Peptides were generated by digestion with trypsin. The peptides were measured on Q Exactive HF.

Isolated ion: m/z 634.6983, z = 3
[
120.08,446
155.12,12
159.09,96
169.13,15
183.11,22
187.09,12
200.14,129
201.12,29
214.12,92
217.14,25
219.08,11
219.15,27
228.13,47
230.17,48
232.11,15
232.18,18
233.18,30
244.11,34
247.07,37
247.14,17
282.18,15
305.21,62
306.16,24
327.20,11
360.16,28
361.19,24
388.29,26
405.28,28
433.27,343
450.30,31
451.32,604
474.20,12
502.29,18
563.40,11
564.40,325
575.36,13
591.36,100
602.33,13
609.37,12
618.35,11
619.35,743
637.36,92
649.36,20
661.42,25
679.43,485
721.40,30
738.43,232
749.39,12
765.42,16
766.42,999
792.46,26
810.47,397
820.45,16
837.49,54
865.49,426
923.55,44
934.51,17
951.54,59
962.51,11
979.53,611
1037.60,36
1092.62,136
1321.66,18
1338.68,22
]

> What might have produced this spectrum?
(tmtpro)-QWFVNIMDIK(tmtpro) (confidence 99%)

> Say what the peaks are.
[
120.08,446 immonium F
155.12,12 ?
159.09,96 immonium W
169.13,15 ?
183.11,22 ?
187.09,12 ?
200.14,129 int. NI-CO
201.12,29 ?
214.12,92 int. VN
217.14,25 ?
219.08,11 int. MD-CO
219.15,27 int. FV-CO
228.13,47 int. NI
230.17,48 ?
232.11,15 ?
232.18,18 ?
233.18,30 ?
244.11,34 ?
247.07,37 int. MD
247.14,17 int. FV
282.18,15 ?
305.21,62 cleaved tag
306.16,24 ?
327.20,11 int. VNI
360.16,28 int. IMD
361.19,24 int. FVN
388.29,26 ?
405.28,28 a1
433.27,343 b1
450.30,31 ?
451.32,604 y1
474.20,12 int. NIMD
502.29,18 ?
563.40,11 ?
564.40,325 y2
575.36,13 ?
591.36,100 a2
602.33,13 b2-NH3
609.37,12 ?
618.35,11 ?
619.35,743 b2
637.36,92 ?
649.36,20 ?
661.42,25 y3-H2O
679.43,485 y3
721.40,30 ?
738.43,232 a3
749.39,12 b3-NH3
765.42,16 ?
766.42,999 b3
792.46,26 y4-H2O
810.47,397 y4
820.45,16 ?
837.49,54 a4
865.49,426 b4
923.55,44 y5
934.51,17 ?
951.54,59 prec(2+)
962.51,11 b5-NH3
979.53,611 b5
1037.60,36 y6
1092.62,136 b6
1321.66,18 b8-NH3
1338.68,22 b8
]